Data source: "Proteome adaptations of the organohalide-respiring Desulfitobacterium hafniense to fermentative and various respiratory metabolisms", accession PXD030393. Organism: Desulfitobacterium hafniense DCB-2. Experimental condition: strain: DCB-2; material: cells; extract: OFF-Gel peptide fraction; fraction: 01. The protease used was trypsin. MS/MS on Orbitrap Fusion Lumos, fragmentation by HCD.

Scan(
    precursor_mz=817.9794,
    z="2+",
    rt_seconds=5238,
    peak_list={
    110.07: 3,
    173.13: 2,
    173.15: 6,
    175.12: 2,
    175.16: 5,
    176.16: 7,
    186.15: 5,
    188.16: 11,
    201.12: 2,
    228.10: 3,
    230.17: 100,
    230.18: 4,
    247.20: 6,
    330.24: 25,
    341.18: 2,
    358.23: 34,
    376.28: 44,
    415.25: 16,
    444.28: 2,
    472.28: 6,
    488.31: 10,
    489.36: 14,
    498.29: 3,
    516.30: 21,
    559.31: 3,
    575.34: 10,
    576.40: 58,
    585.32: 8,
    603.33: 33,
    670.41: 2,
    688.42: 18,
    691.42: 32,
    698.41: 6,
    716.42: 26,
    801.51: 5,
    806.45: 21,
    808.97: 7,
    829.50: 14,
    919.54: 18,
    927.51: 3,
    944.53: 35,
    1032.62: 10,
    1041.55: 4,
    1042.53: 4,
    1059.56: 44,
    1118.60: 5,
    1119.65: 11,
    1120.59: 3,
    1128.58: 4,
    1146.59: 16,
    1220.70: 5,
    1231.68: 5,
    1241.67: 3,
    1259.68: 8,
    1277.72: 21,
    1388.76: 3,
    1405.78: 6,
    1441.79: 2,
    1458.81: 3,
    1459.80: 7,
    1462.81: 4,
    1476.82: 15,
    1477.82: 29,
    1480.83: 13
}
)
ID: [TMT6plex]-QGTSLLDDSLK[TMT6plex]
Estimated confidence: 0.99
Alternatives: n/a
Mods: a TMT 6/10/11-plex tag on the N-terminus and a TMT 6/10/11-plex tag on K11
Precursor mass error: +9.2 ppm
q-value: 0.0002
Protein match: Alkyl hydroperoxide reductase F subunit (Dhaf_0477, B8FTZ5)
Position in protein: 343-353
Species: Desulfitobacterium hafniense
Observed mass: 1633.944 Da
Marked peaks:
mz,ion
173.13,internal SL-CO
201.12,internal SL
230.17,intact tag
330.24,a(1)
358.23,b(1)
376.28,y(1)
415.25,b(2)
488.31,a(3)
489.36,y(2)
498.29,b(3)-H2O
516.30,b(3)
575.34,a(4)
576.40,y(3)
585.32,b(4)-H2O
603.33,b(4)
688.42,a(5)
691.42,y(4)
698.41,b(5)-H2O
716.42,b(5)
801.51,a(6)
806.45,y(5)
808.97,precursor-H2O++
829.50,b(6)
919.54,y(6)
927.51,b(7)-NH3
944.53,b(7)
1032.62,y(7)
1041.55,b(8)-H2O
1042.53,b(8)-NH3
1059.56,b(8)
1118.60,a(9)
1119.65,y(8)
1128.58,b(9)-H2O
1146.59,b(9)
1220.70,y(9)
1231.68,a(10)
1241.67,b(10)-H2O
1259.68,b(10)
1277.72,y(10)